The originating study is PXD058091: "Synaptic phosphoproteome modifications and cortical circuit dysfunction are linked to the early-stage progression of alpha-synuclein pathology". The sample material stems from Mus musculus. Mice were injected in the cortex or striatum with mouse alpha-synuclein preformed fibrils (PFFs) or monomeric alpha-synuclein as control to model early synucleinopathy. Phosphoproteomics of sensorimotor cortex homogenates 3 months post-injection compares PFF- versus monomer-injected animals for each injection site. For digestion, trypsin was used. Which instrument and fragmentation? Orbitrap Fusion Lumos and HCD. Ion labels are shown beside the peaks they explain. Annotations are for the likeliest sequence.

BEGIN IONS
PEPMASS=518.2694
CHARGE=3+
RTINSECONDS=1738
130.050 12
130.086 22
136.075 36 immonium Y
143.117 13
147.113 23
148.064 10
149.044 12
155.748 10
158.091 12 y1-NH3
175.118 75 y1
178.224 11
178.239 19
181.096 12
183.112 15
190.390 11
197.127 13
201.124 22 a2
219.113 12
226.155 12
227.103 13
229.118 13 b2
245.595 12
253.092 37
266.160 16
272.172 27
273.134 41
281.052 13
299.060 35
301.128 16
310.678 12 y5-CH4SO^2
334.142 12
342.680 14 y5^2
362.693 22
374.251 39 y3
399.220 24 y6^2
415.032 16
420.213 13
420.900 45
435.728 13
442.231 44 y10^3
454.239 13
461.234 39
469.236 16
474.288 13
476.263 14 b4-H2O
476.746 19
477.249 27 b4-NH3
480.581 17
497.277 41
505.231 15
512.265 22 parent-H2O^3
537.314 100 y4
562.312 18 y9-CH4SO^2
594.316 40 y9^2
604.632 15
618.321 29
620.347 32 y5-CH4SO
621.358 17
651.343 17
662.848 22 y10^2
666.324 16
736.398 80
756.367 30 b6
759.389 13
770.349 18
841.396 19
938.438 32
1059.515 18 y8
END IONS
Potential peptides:
#1 LDHKFDLM(ox)YAKR	near certain
PTMs: oxidation on M8 | Molecular formula: C70H109N19O19S | Precursor mass error: -0.3 ppm | Explained intensity: 39% | Neutral mass: 1551.786 Da | Order not fixed by the main ion series: L1-D2, F5-D6, A10-K11